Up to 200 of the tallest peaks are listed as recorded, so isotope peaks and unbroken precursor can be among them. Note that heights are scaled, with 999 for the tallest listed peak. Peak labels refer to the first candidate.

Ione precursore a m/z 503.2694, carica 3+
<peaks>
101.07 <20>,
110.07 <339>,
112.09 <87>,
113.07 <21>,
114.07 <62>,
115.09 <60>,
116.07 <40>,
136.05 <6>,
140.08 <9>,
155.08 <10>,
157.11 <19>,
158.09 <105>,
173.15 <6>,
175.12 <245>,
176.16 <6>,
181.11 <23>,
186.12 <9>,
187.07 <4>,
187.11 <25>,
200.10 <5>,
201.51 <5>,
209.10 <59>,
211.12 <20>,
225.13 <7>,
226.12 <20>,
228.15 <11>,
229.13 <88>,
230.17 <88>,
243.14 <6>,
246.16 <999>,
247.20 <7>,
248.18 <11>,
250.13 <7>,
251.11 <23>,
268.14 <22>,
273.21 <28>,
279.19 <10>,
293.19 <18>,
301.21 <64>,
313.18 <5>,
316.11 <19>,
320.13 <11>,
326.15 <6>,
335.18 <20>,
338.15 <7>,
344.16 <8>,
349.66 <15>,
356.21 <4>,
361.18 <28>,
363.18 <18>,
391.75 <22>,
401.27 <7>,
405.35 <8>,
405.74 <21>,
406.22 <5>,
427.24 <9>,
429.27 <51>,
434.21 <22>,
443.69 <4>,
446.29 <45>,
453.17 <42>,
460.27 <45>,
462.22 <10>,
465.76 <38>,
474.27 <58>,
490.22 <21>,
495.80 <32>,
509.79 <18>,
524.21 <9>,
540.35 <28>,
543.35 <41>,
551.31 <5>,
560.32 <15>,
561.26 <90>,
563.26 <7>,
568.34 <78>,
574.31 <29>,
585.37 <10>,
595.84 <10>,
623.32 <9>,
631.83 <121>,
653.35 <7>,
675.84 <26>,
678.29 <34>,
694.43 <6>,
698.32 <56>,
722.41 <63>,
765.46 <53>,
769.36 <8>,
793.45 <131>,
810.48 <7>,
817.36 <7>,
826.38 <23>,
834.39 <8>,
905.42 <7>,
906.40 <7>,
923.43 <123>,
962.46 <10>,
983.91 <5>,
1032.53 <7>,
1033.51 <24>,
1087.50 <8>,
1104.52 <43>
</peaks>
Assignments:
mz,ion
175.12,y1+ +R
246.16,y2+ +A
361.18,y3+ +D
490.22,y4+ +E
561.26,y5+ +A
698.32,y6+ +H
349.66,y6++
769.36,y7+ +A
826.38,y8+ +G
923.43,y9+ +P
462.22,y9++
301.21,b1+ +[+229.1629]-A
429.27,b2+ +Q
585.37,b3+ +R
293.19,b3++
810.48,b6+ +PGA
405.74,b6++
474.27,b7++ +H
509.79,b8++ +A
574.31,b9++ +E
631.83,b10++ +D
157.11,y1-H2O+
158.09,y1-NH3+
228.15,y2-H2O+
229.13,y2-NH3+
344.16,y3-NH3+
905.42,y9-H2O+
906.40,y9-NH3+
568.34,b3-NH3+
722.41,b5-NH3+
793.45,b6-NH3+
465.76,b7-NH3++
623.32,b10-NH3++
273.21,a1+
401.27,a2+
155.08,int. PG
181.11,int. AH-CO
187.07,int. DA
209.10,int. AH
226.12,int. PGA
316.11,int. AED
320.13,int. HAE-H2O
338.15,int. HAE
363.18,int. PGAH
434.21,int. PGAHA
453.17,int. HAED
563.26,int. PGAHAE
101.07,imm. Q
110.07,imm. H
112.09,imm. R-NH3
230.17,whole tag
Potential peptides: {"[+229.1629]-AQRPGAHAEDAR": "99%"}
Formula: C59[13C]4H103N22[15N]O20
Theoretical neutral mass: 1506.7854 Da
Mass error: +0.6 ppm
Intensity explained: 79%
Cleavages seen: 11 of 11
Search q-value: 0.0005
Protein's organism: Homo sapiens
Order taken from the database: none

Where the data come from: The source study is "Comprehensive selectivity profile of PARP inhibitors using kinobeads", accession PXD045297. This one is from Homo sapiens. Experimental condition: material: lysate mix of HEK293, K-562, HepG2 cells and placenta; method: kinobeads pull-down, TMT labelled. Digest: trypsin.